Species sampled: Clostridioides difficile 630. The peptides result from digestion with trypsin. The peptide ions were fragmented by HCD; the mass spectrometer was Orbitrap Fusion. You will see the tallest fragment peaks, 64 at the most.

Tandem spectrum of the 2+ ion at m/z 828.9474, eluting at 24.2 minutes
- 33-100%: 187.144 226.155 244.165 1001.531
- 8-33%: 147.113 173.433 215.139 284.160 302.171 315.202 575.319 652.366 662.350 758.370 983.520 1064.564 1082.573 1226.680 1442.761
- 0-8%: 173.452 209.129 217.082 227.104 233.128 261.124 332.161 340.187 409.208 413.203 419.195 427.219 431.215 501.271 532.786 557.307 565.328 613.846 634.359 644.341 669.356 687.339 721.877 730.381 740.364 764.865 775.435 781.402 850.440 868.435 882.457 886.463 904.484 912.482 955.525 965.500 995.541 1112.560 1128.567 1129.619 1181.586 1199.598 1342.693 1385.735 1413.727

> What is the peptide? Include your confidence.
1. TISQ[Deamidated]PKPELSPYAPK (99%)

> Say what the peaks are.
147.113 [y1], 244.165 [y2], 315.202 [y3], 575.319 [y5], 662.350 [y6], 775.435 [y7], 904.484 [y8], 1001.531 [y9], 501.271 [y9 2+], 1129.619 [y10], 1226.680 [y11], 613.846 [y11 2+], 1442.761 [y13], 721.877 [y13 2+], 215.139 [b2], 302.171 [b3], 431.215 [b4], 882.457 [b8], 995.541 [b9], 1082.573 [b10], 1342.693 [b12], 1413.727 [b13], 226.155 [y2-H2O], 644.341 [y6-H2O], 886.463 [y8-H2O], 983.520 [y9-H2O], 669.356 [y12-H2O 2+], 284.160 [b3-H2O], 413.203 [b4-H2O], 1064.564 [b10-H2O], 532.786 [b10-H2O 2+], 187.144 [a2], 1385.735 [a13], 217.082 [int(SQ[Deamidated])], 227.104 [int(Q[Deamidated]P)], 233.128 [int(PY-CO)], 261.124 [int(PY)], 332.161 [int(PYA)], 340.187 [int(PEL)], 419.195 [int(SPYA)], 427.219 [int(ISQ[Deamidated]P)], 652.366 [int(PKPELS)], 687.339 [int(PELSPY)]

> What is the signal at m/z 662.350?
The identity of the m/z 662.350 peak is y6: the last 6 residues (SPYAPK), charge 1+.

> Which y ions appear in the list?
y1, y2, y3, y5, y6, y7, y8, y9, y10, y11 and y13.

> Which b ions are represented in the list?
b2, b3, b4, b8, b9, b10, b12 and b13.